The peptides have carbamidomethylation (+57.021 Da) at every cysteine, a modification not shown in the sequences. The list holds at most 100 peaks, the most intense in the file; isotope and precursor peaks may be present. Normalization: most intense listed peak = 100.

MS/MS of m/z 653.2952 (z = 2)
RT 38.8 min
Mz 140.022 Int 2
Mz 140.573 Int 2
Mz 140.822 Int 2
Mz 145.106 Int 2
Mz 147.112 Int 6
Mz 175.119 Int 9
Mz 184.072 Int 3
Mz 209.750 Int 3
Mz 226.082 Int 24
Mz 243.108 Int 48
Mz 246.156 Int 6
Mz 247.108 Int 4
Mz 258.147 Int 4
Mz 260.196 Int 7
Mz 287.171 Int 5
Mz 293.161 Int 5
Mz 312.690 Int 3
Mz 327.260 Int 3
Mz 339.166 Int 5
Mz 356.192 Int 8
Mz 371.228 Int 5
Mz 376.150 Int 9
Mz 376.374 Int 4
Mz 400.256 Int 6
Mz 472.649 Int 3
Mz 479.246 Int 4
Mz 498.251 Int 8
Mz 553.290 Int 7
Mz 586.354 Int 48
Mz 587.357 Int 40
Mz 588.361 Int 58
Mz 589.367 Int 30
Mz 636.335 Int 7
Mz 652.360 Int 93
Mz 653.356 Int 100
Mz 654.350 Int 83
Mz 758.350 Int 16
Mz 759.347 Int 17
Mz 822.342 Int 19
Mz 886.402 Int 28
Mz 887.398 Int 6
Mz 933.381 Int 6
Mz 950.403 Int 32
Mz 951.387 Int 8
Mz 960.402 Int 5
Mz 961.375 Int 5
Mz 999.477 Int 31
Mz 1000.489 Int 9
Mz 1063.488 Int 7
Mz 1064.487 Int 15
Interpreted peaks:
ion	m/z
y1	175.119
y2	246.156
y7	822.342
y8	950.403
y9	1063.488
b2	243.108
b3	356.192
y8-CH4SO	886.402
b2-NH3	226.082
b3-NH3	339.166
y8-CH4SO iso1	887.398
Likeliest peptide: NQIQNDM(ox)AEAR
Estimated confidence: 0.99
Not ruled out: n/a
PTMs: oxidation on M7; Elemental formula: C50H84N18O21S; Error: -1.6 ppm; Explained intensity: 22%; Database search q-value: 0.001; Order not shown by the fragments: N1-Q2, N5-E9

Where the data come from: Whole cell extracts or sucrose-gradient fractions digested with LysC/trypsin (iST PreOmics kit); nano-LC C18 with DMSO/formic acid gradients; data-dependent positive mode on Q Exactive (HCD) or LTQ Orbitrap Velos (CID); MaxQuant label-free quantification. Recorded for this sample: organism: Bdellovibrio bacteriovorus; material: cells; extract: whole cell extract; method: Q Exactive, HCD, 120 min gradient. Enzyme: trypsin. MS2 fragmentation method: HCD.